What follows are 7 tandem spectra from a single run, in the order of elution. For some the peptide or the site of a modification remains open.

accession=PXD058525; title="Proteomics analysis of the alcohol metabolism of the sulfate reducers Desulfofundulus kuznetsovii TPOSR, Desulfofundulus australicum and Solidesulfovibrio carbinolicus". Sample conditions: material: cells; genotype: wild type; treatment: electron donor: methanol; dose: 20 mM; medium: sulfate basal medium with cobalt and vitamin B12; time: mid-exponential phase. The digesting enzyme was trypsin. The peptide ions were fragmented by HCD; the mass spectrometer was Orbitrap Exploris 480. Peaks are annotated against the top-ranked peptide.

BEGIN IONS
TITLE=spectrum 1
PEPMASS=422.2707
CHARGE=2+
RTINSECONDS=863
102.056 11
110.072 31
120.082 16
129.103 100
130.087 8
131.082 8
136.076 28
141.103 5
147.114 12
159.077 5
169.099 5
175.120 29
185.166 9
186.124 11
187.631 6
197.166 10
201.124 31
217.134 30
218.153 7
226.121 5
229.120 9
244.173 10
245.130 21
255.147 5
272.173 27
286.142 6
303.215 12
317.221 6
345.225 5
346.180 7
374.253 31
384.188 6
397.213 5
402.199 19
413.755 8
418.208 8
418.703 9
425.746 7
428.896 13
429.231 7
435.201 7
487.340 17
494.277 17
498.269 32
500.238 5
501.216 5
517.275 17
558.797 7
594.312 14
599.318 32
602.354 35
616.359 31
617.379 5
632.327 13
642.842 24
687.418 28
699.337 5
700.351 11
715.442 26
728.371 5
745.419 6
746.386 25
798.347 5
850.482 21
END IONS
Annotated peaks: no ion series assigned
Ranked matches: not identified

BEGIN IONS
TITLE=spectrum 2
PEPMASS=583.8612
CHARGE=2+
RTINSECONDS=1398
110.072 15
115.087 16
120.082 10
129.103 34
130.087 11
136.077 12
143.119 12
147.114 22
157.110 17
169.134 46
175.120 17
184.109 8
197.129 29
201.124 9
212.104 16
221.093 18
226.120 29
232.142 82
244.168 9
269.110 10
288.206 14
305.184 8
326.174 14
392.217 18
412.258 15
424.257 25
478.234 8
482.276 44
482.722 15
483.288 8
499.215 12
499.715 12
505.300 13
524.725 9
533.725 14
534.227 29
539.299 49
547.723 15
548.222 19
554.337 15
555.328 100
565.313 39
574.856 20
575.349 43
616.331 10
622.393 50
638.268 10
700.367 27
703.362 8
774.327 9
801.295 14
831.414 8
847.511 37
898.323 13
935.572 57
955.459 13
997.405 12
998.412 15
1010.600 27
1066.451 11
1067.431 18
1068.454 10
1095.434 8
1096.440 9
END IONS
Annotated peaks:
175.120 y1 +R
232.142 y2 +G
1010.600 y10
935.572 b9
157.110 y1-H2O
574.856 p-H2O++
575.349 p-NH3++
Ranked matches:
1. RPALIVLGDGR 0.55

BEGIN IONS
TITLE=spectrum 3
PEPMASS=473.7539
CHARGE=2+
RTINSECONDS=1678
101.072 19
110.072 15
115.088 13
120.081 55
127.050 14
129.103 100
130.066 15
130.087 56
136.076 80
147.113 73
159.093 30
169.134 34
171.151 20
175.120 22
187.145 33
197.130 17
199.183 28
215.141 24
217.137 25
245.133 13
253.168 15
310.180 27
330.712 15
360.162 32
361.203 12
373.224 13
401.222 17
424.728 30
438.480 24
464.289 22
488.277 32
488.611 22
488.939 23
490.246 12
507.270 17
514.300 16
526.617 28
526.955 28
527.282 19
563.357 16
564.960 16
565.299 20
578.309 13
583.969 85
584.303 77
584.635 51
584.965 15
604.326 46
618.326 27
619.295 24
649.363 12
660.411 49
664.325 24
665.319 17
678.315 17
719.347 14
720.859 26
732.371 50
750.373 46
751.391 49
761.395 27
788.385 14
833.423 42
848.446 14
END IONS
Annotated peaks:
175.120 y1 +R
361.203 y2 +W
490.246 y3 +E
619.295 y4 +E
732.371 y5 +L
833.423 y6 +T
215.141 b2 +IT
197.130 b2-H2O
187.145 a2
159.093 imm(W)
Ranked matches:
1. ITLEEWR 0.90

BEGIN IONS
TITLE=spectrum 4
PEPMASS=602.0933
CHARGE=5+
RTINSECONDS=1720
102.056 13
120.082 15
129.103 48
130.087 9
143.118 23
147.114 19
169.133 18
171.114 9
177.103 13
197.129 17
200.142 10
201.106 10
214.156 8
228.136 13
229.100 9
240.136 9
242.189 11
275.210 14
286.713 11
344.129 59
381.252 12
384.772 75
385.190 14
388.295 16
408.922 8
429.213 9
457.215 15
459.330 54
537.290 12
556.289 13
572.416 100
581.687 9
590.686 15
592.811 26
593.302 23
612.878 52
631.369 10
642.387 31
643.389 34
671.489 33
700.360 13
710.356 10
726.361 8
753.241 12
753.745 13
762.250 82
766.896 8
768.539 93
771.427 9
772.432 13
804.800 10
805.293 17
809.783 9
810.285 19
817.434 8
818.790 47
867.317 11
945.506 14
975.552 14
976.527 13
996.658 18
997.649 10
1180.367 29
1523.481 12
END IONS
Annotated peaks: no ion series assigned
Ranked matches: no reliable match

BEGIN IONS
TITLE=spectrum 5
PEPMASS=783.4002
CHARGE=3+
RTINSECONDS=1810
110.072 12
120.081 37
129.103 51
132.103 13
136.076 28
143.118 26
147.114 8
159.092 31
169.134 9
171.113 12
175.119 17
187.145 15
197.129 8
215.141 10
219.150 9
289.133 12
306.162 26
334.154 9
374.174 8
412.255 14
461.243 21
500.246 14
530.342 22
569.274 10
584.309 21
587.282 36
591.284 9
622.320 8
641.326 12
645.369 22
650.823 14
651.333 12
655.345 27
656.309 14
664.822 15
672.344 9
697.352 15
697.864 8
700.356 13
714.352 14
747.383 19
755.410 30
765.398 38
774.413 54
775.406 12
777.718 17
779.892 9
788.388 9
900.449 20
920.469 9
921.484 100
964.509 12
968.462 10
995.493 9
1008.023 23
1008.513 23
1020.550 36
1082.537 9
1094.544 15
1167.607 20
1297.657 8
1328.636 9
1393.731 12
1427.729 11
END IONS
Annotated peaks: no ion series assigned
Ranked matches: no confident match

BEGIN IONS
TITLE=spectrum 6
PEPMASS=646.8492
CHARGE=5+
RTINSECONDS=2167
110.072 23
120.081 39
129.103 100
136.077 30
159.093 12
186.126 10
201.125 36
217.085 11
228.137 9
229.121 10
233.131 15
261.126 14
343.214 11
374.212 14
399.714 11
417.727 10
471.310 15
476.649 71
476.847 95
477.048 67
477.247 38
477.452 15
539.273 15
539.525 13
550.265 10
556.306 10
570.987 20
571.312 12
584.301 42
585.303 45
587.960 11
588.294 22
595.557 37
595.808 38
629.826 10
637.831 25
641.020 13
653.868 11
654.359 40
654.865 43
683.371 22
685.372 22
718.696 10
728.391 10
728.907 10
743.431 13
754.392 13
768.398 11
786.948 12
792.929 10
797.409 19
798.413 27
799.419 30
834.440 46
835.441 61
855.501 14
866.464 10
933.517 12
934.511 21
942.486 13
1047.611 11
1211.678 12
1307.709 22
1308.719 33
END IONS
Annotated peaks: no ion series assigned
Ranked matches: none found

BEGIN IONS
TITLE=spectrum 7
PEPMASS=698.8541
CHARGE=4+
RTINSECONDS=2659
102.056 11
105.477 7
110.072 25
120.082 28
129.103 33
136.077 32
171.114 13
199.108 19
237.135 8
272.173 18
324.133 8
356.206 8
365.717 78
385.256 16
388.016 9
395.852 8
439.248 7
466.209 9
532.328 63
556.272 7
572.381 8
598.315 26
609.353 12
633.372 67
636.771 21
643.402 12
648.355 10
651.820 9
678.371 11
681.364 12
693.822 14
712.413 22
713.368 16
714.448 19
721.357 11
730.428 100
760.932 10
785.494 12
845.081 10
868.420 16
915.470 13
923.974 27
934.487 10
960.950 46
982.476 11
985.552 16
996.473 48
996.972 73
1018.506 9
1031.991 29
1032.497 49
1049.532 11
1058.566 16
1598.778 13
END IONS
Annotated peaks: no ion series assigned
Ranked matches: none found